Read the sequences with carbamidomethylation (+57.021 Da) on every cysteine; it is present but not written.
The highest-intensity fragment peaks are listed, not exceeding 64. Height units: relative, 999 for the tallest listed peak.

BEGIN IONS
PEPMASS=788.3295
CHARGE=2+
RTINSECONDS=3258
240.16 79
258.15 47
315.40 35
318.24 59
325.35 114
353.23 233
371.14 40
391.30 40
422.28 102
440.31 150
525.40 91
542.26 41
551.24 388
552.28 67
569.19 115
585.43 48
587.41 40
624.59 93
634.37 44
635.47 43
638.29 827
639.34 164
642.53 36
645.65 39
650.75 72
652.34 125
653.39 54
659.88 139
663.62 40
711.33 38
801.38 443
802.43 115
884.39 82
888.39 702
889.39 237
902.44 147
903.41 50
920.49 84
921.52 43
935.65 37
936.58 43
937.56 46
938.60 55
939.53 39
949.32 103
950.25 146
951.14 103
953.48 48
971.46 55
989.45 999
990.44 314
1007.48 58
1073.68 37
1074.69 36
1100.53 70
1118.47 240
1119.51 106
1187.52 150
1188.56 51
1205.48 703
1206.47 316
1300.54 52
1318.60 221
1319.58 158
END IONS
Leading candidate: EQISETSYSCDEK
Probability: 99%
Alternative assignments: -
Calculated mass: 1574.6406 Da; Intensity explained: 76%; Bonds covered: 9 of 12; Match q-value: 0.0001; Observed mass: 1574.644 Da
Peak labels: 240.16 b2-H2O+, 353.23 b3-H2O+, 371.14 b3+, 391.30 y3+, 440.31 b4-H2O+, 551.24 y4+, 552.28 y4+ M+1, 569.19 b5-H2O+, 587.41 b5+, 638.29 y5+, 639.34 y5+ M+1, 659.88 y11++, 801.38 y6+, 802.43 y6+ M+1, 888.39 y7+, 889.39 y7+ M+1, 920.49 b8-H2O+, 971.46 y8-H2O+, 989.45 y8+, 990.44 y8+ M+1, 1007.48 b9-H2O+, 1100.53 y9-H2O+, 1118.47 y9+, 1119.51 y9+ M+1, 1187.52 y10-H2O+, 1205.48 y10+, 1206.47 y10+ M+1, 1318.60 y11+, 1319.58 y11+ M+1

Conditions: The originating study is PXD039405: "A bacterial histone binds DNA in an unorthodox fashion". Sample conditions: organism: Bdellovibrio bacteriovorus; material: cells; extract: sucrose gradient top fraction (soluble cytosolic proteins); method: LTQ Orbitrap Velos, CID, 120 min stepped gradient. Digestion enzyme: trypsin. Ion dissociation was performed by CID. Low-resolution MS/MS; allow 0.5 m/z on fragment masses.